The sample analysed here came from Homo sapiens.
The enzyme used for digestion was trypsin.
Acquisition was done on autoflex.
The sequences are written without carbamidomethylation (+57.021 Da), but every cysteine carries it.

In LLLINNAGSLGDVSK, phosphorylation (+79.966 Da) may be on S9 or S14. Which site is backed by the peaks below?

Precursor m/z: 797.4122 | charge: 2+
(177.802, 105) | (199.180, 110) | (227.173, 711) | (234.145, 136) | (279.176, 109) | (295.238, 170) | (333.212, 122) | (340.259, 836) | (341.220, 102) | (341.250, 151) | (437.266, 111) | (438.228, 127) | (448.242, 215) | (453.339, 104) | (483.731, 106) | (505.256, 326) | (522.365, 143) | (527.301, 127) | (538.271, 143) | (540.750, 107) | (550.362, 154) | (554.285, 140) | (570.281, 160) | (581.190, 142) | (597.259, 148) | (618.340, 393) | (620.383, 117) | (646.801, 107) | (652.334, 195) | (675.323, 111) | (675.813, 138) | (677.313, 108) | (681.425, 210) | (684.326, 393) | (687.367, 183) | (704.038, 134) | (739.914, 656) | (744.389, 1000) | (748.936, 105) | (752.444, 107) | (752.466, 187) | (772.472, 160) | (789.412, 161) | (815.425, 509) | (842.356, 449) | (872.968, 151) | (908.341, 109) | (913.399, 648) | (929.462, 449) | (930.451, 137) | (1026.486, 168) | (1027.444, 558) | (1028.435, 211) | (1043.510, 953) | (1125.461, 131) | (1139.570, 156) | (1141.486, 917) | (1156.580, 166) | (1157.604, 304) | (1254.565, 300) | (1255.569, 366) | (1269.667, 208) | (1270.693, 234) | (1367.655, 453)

The site of modification is S9; the peptide is LLLINNAGS[Phospho]LGDVSK. Localization to S9 is in line with y4 at 448.242, y5 at 505.256 and y6 at 618.340; localization to S14 is not.

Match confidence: 99%
Labelled peaks:
mz,ion
744.389,y8-H3PO4
1043.510,y11-H3PO4
1141.486,y11
340.259,b3
227.173,b2
913.399,y9
1027.444,y10
815.425,y9-H3PO4
1367.655,y13
842.356,y8
929.462,y10-H3PO4
618.340,y6
684.326,y13 2+
1255.569,y12 isotope
505.256,y5
1254.565,y12
448.242,y4
681.425,b6
1269.667,y13-H3PO4
752.466,b7
687.367,y7-H3PO4
1156.580,y12-H3PO4
550.362,b5-NH3
675.813,y13-NH3 2+
234.145,y2
333.212,y3
675.323,y13-H2O 2+
199.180,a2
453.339,b4
341.220,int(LIN)